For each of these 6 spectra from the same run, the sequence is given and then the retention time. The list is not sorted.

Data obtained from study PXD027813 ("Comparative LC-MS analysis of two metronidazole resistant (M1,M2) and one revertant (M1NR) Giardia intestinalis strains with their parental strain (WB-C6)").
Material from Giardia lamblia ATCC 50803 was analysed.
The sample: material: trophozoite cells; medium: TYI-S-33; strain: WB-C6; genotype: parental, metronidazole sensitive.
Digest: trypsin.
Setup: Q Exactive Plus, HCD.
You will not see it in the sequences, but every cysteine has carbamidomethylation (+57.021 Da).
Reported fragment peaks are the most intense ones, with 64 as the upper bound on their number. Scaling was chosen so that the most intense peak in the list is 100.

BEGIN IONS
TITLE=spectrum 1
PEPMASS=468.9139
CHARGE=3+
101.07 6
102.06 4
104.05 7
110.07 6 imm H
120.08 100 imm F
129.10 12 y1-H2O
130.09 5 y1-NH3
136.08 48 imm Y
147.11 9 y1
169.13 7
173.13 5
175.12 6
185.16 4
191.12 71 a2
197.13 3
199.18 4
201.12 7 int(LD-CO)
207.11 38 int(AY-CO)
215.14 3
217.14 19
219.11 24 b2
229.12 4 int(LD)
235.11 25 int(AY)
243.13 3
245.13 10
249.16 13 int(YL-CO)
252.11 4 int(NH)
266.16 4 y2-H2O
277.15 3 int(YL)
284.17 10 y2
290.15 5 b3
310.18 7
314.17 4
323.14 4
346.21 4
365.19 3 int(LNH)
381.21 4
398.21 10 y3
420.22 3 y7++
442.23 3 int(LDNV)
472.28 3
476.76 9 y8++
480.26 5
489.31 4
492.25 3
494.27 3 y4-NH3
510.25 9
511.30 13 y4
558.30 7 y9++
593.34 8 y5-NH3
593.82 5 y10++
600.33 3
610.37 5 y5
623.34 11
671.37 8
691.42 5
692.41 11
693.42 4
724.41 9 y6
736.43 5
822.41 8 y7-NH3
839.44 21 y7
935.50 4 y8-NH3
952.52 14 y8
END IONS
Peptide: AFAYLDNVLNHK - 99%
Retention time: 72.5 min

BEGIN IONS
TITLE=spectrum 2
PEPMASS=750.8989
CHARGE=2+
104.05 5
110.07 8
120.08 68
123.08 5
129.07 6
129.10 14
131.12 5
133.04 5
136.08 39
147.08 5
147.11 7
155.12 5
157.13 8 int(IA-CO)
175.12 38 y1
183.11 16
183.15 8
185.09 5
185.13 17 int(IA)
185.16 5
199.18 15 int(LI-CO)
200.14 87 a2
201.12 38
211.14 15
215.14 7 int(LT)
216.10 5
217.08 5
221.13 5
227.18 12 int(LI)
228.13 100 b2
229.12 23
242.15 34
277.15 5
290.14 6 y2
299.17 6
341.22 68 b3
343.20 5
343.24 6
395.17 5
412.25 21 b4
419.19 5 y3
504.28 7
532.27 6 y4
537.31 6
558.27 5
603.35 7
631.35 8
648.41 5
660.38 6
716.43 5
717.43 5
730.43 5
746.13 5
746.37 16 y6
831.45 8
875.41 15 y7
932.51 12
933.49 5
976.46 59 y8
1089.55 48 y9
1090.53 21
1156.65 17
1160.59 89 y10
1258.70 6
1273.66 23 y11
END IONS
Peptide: NLIALTEDVIEDR - 99%
Retention time: 101.5 min

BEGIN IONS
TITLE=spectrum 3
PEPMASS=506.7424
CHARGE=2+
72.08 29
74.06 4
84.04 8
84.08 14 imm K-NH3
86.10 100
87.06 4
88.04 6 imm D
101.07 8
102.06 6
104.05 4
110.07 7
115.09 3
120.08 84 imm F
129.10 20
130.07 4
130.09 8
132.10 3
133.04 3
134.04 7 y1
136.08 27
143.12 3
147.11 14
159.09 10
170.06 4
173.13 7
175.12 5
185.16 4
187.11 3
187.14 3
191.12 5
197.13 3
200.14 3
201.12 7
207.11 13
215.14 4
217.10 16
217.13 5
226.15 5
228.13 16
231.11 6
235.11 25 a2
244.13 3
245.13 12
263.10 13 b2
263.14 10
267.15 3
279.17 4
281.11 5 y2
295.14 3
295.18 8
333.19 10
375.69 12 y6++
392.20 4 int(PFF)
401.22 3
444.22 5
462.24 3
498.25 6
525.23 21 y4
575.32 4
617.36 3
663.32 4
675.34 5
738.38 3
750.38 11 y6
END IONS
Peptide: FDPKPFFD - 90%
Retention time: 75.1 min

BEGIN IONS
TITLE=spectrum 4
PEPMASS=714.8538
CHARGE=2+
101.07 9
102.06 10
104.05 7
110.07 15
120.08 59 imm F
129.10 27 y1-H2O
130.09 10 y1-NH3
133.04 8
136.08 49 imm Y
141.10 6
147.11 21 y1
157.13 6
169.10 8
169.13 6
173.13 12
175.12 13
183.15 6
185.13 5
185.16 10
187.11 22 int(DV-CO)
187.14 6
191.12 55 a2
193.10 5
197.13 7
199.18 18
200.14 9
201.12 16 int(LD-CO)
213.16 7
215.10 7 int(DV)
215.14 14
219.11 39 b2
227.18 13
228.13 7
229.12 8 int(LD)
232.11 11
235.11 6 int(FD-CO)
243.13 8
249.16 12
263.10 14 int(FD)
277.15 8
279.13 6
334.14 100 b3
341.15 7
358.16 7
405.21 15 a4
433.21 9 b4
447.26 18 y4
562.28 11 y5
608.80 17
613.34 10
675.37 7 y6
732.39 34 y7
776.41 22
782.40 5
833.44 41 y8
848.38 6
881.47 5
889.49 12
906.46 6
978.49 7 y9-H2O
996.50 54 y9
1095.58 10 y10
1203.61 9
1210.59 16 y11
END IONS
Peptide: AFDVYTGLDSNVK - 99%
Retention time: 69.4 min

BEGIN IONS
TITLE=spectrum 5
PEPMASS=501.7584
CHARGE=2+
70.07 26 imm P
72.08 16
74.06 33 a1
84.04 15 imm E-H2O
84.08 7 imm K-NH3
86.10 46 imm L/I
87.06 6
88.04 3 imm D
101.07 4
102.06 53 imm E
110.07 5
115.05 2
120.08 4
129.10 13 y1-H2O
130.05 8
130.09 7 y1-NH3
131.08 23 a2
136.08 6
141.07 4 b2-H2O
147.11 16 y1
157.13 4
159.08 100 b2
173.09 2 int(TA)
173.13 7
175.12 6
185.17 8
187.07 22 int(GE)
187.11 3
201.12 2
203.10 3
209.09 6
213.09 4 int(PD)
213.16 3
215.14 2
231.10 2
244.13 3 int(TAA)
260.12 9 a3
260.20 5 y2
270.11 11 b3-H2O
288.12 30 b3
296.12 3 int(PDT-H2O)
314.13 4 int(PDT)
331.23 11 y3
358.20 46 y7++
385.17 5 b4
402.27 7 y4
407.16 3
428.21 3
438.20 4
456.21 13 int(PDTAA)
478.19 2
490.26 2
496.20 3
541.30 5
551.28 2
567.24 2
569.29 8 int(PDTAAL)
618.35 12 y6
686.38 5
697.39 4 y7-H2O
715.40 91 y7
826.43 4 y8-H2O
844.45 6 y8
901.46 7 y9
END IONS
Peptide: TGEPDTAALK - 99%
Retention time: 26.6 min

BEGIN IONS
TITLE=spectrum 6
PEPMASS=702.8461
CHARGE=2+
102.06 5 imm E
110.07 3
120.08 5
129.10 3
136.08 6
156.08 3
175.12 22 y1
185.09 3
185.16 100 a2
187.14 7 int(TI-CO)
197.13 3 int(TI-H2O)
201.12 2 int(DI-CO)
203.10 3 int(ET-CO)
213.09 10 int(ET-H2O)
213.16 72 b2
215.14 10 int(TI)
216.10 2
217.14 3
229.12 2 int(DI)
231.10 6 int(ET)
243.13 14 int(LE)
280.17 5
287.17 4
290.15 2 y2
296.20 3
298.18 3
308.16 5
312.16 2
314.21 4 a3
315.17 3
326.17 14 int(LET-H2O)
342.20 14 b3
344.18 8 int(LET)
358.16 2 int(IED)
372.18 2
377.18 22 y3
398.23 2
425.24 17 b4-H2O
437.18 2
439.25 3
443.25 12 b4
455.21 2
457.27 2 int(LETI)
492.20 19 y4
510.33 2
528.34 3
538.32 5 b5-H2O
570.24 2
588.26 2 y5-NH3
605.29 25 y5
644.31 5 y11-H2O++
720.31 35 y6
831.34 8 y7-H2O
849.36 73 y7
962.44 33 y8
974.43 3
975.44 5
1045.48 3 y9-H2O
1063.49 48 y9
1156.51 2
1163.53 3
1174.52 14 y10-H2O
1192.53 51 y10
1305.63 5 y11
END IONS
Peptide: VLETIEDIDSDR - 99%
Retention time: 63.6 min